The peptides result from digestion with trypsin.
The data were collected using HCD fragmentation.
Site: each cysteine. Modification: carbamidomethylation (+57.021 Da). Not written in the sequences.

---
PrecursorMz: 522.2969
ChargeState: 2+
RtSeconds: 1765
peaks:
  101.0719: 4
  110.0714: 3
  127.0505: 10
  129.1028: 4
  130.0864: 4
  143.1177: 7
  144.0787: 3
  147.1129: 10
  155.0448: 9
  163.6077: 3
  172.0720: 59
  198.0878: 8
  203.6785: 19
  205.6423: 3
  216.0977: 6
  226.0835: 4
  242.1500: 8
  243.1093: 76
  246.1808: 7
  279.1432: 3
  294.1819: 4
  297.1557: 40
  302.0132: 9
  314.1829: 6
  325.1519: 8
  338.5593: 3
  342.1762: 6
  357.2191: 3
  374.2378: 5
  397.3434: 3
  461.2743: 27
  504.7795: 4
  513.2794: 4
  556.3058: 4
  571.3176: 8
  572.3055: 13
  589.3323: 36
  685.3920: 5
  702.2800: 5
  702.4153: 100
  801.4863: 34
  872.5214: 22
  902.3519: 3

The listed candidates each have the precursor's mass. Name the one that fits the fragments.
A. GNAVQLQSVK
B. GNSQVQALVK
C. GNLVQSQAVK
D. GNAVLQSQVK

Select D (GNAVLQSQVK). Ion types: b and y; matched: 9 for A, 4 for B, 4 for C and 11 for D.

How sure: confident
Annotated peaks:
mz,ion
101.0719,Q immonium
129.1028,y1-H2O
130.0864,y1-NH3
144.0787,a2
147.1129,y1
155.0448,b2-NH3
172.0720,b2
198.0878,internal-QS-H2O
216.0977,internal-QS
226.0835,b3-NH3
242.1500,internal-LQ
243.1093,b3
246.1808,y2
314.1829,a4
325.1519,b4-NH3
342.1762,b4
374.2378,y3
461.2743,y4
571.3176,y5-H2O
572.3055,y5-NH3
589.3323,y5
685.3920,y6-NH3
702.4153,y6
801.4863,y7
872.5214,y8